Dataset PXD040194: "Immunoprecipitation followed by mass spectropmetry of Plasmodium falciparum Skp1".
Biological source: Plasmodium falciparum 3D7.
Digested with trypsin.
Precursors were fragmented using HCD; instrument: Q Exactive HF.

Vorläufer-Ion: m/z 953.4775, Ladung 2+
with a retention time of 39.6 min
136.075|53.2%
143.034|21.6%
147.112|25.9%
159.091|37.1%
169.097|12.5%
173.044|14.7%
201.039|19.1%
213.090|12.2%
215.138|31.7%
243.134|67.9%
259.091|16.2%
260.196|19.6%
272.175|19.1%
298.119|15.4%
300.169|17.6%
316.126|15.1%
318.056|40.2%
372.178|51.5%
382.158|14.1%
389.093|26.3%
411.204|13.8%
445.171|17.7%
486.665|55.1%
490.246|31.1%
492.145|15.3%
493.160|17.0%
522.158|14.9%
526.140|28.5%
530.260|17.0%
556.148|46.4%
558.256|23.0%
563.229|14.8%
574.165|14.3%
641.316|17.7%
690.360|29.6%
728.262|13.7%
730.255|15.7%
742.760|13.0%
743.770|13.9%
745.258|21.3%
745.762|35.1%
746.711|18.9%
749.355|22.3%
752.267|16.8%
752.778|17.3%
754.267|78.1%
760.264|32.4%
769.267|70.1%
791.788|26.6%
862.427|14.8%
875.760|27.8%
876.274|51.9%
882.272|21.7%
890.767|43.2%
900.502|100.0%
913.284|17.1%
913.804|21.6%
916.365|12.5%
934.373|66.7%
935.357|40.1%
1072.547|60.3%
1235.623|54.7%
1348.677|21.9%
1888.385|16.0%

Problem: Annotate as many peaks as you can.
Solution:
147.112	y1
260.196	y2
490.246	y4
690.360	y6
900.502	y8
1072.547	y10
1235.623	y11
1348.677	y12
243.134	b2
372.178	b3
558.256	b4
215.138	a2
530.260	a4
445.171	int EEW
641.316	int PLSIDD
136.075	immonium Y
159.091	immonium W

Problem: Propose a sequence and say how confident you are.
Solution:
  IEEWLYGDPLSIDDLK (99%)